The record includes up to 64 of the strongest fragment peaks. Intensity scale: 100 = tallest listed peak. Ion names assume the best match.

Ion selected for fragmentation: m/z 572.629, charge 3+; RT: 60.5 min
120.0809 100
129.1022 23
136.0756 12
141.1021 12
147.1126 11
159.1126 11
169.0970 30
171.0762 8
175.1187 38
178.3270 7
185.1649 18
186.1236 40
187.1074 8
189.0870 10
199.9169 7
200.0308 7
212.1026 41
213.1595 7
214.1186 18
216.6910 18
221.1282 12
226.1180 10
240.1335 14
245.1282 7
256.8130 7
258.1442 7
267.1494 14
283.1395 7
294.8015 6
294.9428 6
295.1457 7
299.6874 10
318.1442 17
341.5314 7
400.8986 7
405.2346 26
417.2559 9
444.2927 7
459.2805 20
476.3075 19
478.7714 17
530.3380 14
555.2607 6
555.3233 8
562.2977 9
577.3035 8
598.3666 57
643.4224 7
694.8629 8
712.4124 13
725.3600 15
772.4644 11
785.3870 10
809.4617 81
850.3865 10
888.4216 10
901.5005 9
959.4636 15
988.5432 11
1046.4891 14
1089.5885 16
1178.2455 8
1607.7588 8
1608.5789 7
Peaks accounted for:
  175.1187 y1
  186.1236 a2
  214.1186 b2
  417.2559 y2
  530.3380 y3
  643.4224 y4
  694.8629 y11 2+
  772.4644 y5
  901.5005 y6
  988.5432 y7
  1089.5885 y8
Putative peptide: NVNPAMTSEEILK[GG]R
Est. probability: 99%
Formula: C71H122N22O25S; Calculated monoisotopic mass: 1714.8672 Da; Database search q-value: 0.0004; Taxon: Phaffia rhodozyma; Precursor neutral mass: 1714.865 Da

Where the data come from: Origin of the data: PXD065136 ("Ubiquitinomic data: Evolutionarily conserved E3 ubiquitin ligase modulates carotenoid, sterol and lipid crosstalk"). Sample: Phaffia rhodozyma. Experimental condition: strain: CBS 6938; material: cells; time: 12 h culture; extract: K-ε-GG ubiquitin remnant peptide enrichment. The digest was prepared with trypsin. The spectra come from Q Exactive HF-X, and fragmentation was by HCD.